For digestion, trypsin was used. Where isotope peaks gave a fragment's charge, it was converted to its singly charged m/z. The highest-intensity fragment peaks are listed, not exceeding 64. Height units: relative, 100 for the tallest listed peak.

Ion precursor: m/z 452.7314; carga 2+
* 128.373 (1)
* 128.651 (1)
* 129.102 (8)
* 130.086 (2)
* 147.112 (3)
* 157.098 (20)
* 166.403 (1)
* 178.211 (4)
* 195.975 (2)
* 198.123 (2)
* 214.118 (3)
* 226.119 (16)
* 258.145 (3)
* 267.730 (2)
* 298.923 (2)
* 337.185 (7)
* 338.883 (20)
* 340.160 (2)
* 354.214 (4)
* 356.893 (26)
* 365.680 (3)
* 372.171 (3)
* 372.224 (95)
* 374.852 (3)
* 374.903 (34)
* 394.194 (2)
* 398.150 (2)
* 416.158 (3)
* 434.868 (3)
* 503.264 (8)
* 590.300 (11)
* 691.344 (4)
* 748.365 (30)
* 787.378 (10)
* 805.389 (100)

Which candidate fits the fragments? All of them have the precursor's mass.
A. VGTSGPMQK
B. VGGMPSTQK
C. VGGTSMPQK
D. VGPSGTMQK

C fits best.

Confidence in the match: confident, 99%
Peak annotations: 147.112 -> y1; 372.224 -> y3; 503.264 -> y4; 590.300 -> y5; 691.344 -> y6; 748.365 -> y7; 805.389 -> y8; 157.098 -> b2; 214.118 -> b3; 130.086 -> y1-NH3; 258.145 -> y2-NH3; 354.214 -> y3-H2O; 365.680 -> y7-H2O++; 787.378 -> y8-H2O; 394.194 -> y8-H2O++; 129.102 -> a2; 198.123 -> int(PQ-CO); 226.119 -> int(PQ)